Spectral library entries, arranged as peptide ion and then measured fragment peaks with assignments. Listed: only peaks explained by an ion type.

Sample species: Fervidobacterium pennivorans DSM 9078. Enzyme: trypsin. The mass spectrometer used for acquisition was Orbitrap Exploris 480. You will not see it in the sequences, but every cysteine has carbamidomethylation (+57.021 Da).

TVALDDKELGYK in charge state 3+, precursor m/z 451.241
<p m="129.102" h="4619"/> <y(1)-H2O>
<p m="130.086" h="1290"/> <y(1)-NH3>
<p m="136.076" h="3095"/> <imm(Y)>
<p m="143.118" h="539"/> <internal VA-CO>
<p m="147.113" h="2145"/> <y(1)>
<p m="157.133" h="3794"/> <internal AL-CO>
<p m="171.113" h="384"/> <internal VA>
<p m="173.128" h="9999"/> <a(2)>
<p m="185.128" h="1111"/> <internal AL>
<p m="201.123" h="1655"/> <b(2)>
<p m="229.117" h="259"/> <internal LD>
<p m="258.146" h="266"/> <internal KE>
<p m="300.156" h="370"/> <internal ALD>
<p m="310.175" h="367"/> <y(2)>
<p m="367.197" h="812"/> <y(3)>
<p m="426.727" h="599"/> <y(7)^2>
<p m="480.283" h="716"/> <y(4)>
<p m="484.240" h="916"/> <y(8)^2>
<p m="540.782" h="953"/> <y(9)^2>
<p m="576.301" h="1478"/> <y(10)^2>
<p m="591.313" h="314"/> <y(5)-H2O>
<p m="609.326" h="861"/> <y(5)>
<p m="737.418" h="587"/> <y(6)>
<p m="852.445" h="849"/> <y(7)>
<p m="949.459" h="263"/> <y(8)-H2O>
<p m="967.472" h="2605"/> <y(8)>
<p m="1080.551" h="304"/> <y(9)>
Estimated probability: 99%

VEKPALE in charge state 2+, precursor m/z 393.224
<p m="130.050" h="2934"/> <y(1)-H2O>
<p m="148.060" h="7856"/> <y(1)>
<p m="201.123" h="7781"/> <a(2)>
<p m="229.118" h="2848"/> <b(2)>
<p m="261.145" h="2867"/> <y(2)>
<p m="282.181" h="4299"/> <internal PAL>
<p m="297.189" h="1380"/> <internal KPA>
<p m="410.277" h="1878"/> <internal KPAL>
<p m="411.223" h="1218"/> <y(4)-H2O>
<p m="426.236" h="1134"/> <internal EKPA>
<p m="429.234" h="9999"/> <y(4)>
<p m="525.300" h="1311"/> <b(5)>
<p m="539.320" h="2620"/> <y(5)-H2O>
<p m="557.328" h="5400"/> <y(5)>
<p m="668.360" h="1697"/> <y(6)-H2O>
<p m="686.370" h="4502"/> <y(6)>
Estimated probability: 98%

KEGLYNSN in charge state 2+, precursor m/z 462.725
<p m="133.061" h="9999"/> <y(1)>
<p m="136.076" h="7319"/> <imm(Y)>
<p m="187.072" h="434"/> <internal EG>
<p m="202.081" h="1959"/> <y(2)-H2O>
<p m="203.067" h="2428"/> <y(2)-NH3>
<p m="220.092" h="4104"/> <y(2)>
<p m="240.135" h="1865"/> <b(2)-H2O>
<p m="258.145" h="1439"/> <b(2)>
<p m="278.115" h="1604"/> <internal YN>
<p m="300.155" h="893"/> <internal EGL>
<p m="315.167" h="460"/> <b(3)>
<p m="316.123" h="716"/> <y(3)-H2O>
<p m="317.112" h="677"/> <y(3)-NH3>
<p m="365.142" h="464"/> <internal YNS>
<p m="387.697" h="543"/> <b(7)-H2O^2>
<p m="400.255" h="1061"/> <a(4)>
<p m="411.225" h="633"/> <b(4)-NH3>
<p m="428.251" h="3291"/> <b(4)>
<p m="480.175" h="533"/> <y(4)-NH3>
<p m="563.321" h="1069"/> <a(5)>
<p m="591.311" h="2347"/> <b(5)>
<p m="688.335" h="1784"/> <b(6)-NH3>
<p m="705.357" h="1688"/> <b(6)>
<p m="775.366" h="638"/> <b(7)-NH3>
<p m="792.386" h="880"/> <b(7)>
Estimated probability: 99%

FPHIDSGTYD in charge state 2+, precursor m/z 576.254
<p m="120.081" h="784"/> <imm(F)>
<p m="134.045" h="1412"/> <y(1)>
<p m="136.076" h="9999"/> <imm(Y)>
<p m="207.123" h="115"/> <internal PH-CO>
<p m="217.134" h="110"/> <a(2)>
<p m="223.155" h="574"/> <internal HI-CO>
<p m="235.119" h="459"/> <internal PH>
<p m="245.126" h="212"/> <b(2)>
<p m="251.150" h="624"/> <internal HI>
<p m="297.108" h="1393"/> <y(2)>
<p m="348.204" h="121"/> <internal PHI>
<p m="364.177" h="211"/> <b(3)-H2O>
<p m="366.176" h="294"/> <internal HID>
<p m="382.187" h="553"/> <b(3)>
<p m="419.197" h="116"/> <b(8)-H2O^2>
<p m="463.229" h="340"/> <internal PHID>
<p m="467.279" h="108"/> <a(4)>
<p m="495.273" h="265"/> <b(4)>
<p m="610.301" h="203"/> <b(5)>
<p m="697.330" h="113"/> <b(6)>
<p m="736.343" h="163"/> <b(7)-H2O>
<p m="754.352" h="382"/> <b(7)>
<p m="827.403" h="458"/> <a(8)>
<p m="837.389" h="1357"/> <b(8)-H2O>
<p m="855.397" h="960"/> <b(8)>
Estimated probability: 99%

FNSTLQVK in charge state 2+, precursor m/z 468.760
<p m="120.081" h="9999"/> <imm(F)>
<p m="129.102" h="424"/> <y(1)-H2O>
<p m="130.086" h="460"/> <y(1)-NH3>
<p m="147.113" h="631"/> <y(1)>
<p m="202.082" h="141"/> <internal NS>
<p m="234.123" h="297"/> <a(2)>
<p m="242.150" h="583"/> <internal LQ>
<p m="245.092" h="969"/> <b(2)-NH3>
<p m="246.181" h="691"/> <y(2)>
<p m="262.119" h="814"/> <b(2)>
<p m="343.197" h="221"/> <internal TLQ>
<p m="356.229" h="367"/> <y(3)-H2O>
<p m="357.213" h="419"/> <y(3)-NH3>
<p m="374.240" h="420"/> <y(3)>
<p m="430.230" h="410"/> <internal STLQ>
<p m="487.324" h="899"/> <y(4)>
<p m="588.372" h="435"/> <y(5)>
<p m="657.394" h="123"/> <y(6)-H2O>
<p m="675.404" h="2092"/> <y(6)>
<p m="771.433" h="206"/> <y(7)-H2O>
<p m="772.421" h="957"/> <y(7)-NH3>
<p m="789.447" h="1171"/> <y(7)>
Estimated probability: 99%

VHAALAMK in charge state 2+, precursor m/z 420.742
<p m="129.102" h="9999"/> <y(1)-H2O>
<p m="130.086" h="4206"/> <y(1)-NH3>
<p m="147.113" h="6022"/> <y(1)>
<p m="209.141" h="707"/> <a(2)>
<p m="237.134" h="1961"/> <b(2)>
<p m="278.153" h="1160"/> <y(2)>
<p m="308.172" h="583"/> <b(3)>
<p m="349.190" h="607"/> <y(3)>
<p m="371.207" h="2269"/> <y(7)^2>
Estimated probability: 99%